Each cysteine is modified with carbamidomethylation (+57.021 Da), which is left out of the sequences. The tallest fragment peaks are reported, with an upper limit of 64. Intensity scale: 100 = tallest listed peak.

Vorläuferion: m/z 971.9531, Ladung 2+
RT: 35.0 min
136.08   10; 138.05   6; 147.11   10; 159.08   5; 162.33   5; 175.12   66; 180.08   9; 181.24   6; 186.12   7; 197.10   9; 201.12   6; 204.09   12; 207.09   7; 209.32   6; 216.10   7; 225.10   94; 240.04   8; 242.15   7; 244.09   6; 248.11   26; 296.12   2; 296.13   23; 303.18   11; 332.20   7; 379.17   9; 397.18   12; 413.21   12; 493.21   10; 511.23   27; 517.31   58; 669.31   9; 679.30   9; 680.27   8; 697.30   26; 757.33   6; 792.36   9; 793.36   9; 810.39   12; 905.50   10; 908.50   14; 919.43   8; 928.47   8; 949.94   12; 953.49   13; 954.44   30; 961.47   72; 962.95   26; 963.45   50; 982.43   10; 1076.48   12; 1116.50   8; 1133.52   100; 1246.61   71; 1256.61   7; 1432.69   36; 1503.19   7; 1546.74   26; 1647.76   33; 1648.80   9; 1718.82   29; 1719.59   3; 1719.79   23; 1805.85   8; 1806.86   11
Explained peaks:
159.08: int. SA
175.12: y1
197.10: a2
207.09: b2-H2O
216.10: int. TN
225.10: b2
242.15: int. LQ
296.13: b3
303.18: y2
379.17: b4-H2O
397.18: b4
493.21: b5-H2O
511.23: b5
517.31: y4
669.31: a6
679.30: b6-H2O
680.27: b6-NH3
697.30: b6
793.36: b7-NH3
810.39: b7
954.44: a9
961.47: y8
962.95: precursor-H2O^2+
963.45: precursor-NH3^2+
982.43: b9
1076.48: y9
1116.50: y10-NH3
1133.52: y10
1246.61: y11
1432.69: y12
1546.74: y13
1647.76: y14
1718.82: y15
1805.85: y16
1806.86: y16 isotope
Proposed peptide: HSATNWLGDTNNDTLQR
Chance of being right: 99%
Molecular formula: C80H123N27O30 | Monoisotopic mass: 1941.8929 Da | Precursor mass error: -0.7 ppm | Explained intensity: 78% | Backbone bonds with an ion: 12 of 16 | From protein: Probable threonine--tRNA ligase, cytoplasmic (PHATR_18524, B5Y4R6) | Taxon: Phaeodactylum tricornutum | Measured neutral mass: 1941.892 Da | Order not fixed by the main ion series: T10-D13, T14-L15

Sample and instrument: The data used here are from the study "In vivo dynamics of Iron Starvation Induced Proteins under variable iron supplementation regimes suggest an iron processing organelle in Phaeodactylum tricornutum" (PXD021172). Taxonomy: Phaeodactylum tricornutum. Experimental condition: material: cells. Digestion protease: trypsin. Spectra from Q Exactive Plus.